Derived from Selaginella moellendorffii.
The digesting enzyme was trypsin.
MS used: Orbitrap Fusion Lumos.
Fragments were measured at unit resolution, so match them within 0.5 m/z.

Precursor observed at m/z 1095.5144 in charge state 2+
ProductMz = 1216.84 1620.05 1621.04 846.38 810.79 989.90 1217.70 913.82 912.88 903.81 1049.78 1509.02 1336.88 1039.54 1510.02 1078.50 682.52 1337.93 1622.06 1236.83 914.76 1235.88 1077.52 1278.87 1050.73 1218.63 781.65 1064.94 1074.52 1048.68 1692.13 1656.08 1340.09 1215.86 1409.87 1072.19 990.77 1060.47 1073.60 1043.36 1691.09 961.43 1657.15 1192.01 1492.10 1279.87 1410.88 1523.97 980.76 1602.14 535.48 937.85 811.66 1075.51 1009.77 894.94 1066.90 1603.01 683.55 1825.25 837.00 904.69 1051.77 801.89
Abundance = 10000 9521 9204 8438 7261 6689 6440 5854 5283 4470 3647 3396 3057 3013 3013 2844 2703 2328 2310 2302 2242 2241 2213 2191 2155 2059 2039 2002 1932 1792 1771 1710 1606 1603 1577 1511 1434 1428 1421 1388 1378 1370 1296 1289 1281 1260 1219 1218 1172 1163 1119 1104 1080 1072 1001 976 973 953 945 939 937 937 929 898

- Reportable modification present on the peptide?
  No, none.

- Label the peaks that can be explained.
  535.48 -> y5; 682.52 -> y6 +F; 781.65 -> y7 +V; 912.88 -> y8 +M; 1049.78 -> y9 +H; 1235.88 -> y10 +W; 1336.88 -> y11 +T; 1620.05 -> y14 +PGE; 810.79 -> y14^2; 1691.09 -> y15 +A; 846.38 -> y15^2; 903.81 -> y16^2 +D; 989.90 -> y18^2 +GD; 1278.87 -> b12; 1409.87 -> b13 +M; 1509.02 -> b14 +V; 1656.08 -> b15 +F; 683.55 -> y6 iso1; 1050.73 -> y9 iso1; 1279.87 -> b12 iso1; 1337.93 -> y11 iso1; 1410.88 -> b13 iso1; 1510.02 -> b14 iso1; 1621.04 -> y14 iso1; 1657.15 -> b15 iso1; 1692.13 -> y15 iso1

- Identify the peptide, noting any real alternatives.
  IVGDDAPGETWHMVFTTEGK 99%